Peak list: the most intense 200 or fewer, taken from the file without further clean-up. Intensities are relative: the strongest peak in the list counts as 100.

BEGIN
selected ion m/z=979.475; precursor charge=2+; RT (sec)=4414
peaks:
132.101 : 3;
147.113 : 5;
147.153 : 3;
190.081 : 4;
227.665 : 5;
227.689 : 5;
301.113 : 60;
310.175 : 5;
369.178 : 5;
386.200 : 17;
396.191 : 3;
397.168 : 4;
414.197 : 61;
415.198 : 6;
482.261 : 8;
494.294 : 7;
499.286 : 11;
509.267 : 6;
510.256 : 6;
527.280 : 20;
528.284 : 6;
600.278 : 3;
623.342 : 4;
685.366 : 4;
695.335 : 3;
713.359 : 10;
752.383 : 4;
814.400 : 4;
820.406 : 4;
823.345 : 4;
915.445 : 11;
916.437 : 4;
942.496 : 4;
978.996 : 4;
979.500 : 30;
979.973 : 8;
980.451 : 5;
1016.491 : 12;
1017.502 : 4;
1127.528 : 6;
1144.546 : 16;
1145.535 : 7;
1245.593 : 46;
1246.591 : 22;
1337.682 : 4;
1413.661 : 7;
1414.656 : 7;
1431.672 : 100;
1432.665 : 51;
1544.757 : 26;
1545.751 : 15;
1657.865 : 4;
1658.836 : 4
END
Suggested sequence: GDQLIWTQTYEEALYK - confident
Explained intensity: 82% | Backbone bonds with an ion: 12 of 15 | Species: Homo sapiens | Order not shown by the fragments: G1-Q3, A13-L14
Peak identities: y1 147.11, b3 301.11, y2 310.18, a4 386.20, b4-H2O 396.19, b4-NH3 397.17, b4 414.20, b4 M+1 415.20, y4 494.29, a5 499.29, b5-H2O 509.27, b5-NH3 510.26, b5 527.28, b5 M+1 528.28, y5 623.34, a6 685.37, b6 713.36, y6 752.38, b7 814.40, y7 915.45, y8 1016.49, y8 M+1 1017.50, y9-NH3 1127.53, y9 1144.55, y10 1245.59, y10 M+1 1246.59, y11-H2O 1413.66, y11-H2O M+1 1414.66, y11 1431.67, y11 M+1 1432.67, y12 1544.76, y12 M+1 1545.75

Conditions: Source species: Homo sapiens. Conditions of this sample: material: colon biopsy tissue; clinical group: severe ulcerative colitis; treatment: none (no infliximab history). Digestion: trypsin. Instrument: Orbitrap Exploris 480 (fragmentation by HCD).